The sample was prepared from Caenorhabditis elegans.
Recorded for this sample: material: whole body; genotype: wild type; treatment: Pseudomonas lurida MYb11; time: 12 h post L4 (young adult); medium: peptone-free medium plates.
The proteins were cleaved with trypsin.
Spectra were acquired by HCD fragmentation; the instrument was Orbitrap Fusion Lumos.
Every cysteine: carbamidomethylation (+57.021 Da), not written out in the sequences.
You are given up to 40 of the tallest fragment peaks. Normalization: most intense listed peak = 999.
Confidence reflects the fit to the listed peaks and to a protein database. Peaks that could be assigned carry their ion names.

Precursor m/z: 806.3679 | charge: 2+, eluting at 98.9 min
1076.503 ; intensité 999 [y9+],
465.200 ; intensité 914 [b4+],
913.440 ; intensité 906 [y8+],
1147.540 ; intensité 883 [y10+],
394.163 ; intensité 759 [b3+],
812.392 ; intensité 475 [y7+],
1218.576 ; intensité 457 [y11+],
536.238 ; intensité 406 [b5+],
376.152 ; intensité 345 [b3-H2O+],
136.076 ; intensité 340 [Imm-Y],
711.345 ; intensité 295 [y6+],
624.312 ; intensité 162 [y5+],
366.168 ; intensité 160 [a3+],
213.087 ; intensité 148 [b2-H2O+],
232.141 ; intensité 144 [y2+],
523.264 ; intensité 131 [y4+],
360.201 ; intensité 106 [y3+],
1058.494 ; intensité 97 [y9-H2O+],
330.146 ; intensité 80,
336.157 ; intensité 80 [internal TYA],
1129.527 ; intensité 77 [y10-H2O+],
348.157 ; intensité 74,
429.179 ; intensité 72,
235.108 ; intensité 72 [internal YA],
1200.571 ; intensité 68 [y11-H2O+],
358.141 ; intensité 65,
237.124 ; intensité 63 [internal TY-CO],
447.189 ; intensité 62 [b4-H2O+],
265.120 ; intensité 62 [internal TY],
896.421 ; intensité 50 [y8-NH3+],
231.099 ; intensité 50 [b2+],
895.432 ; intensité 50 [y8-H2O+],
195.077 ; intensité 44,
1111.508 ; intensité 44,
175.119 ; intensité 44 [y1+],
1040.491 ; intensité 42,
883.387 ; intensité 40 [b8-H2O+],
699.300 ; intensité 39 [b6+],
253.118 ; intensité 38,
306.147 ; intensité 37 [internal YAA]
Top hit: (+42.01)-STYAAYTTSTYQGR
Estimated probability: 0.99
PTMs: acetylation on the N-terminus | Elemental formula: C70H102N18O26 | Calculated mass: 1610.7213 Da | Mass error: -0.0 ppm | Bond coverage: 12 of 13 | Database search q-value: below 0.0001 | From protein: Intermediate filament protein ifc-2 (ifc-2, Q21067) | Location: 2-15 | Neutral mass: 1610.721 Da | Order taken from the database: S1-T2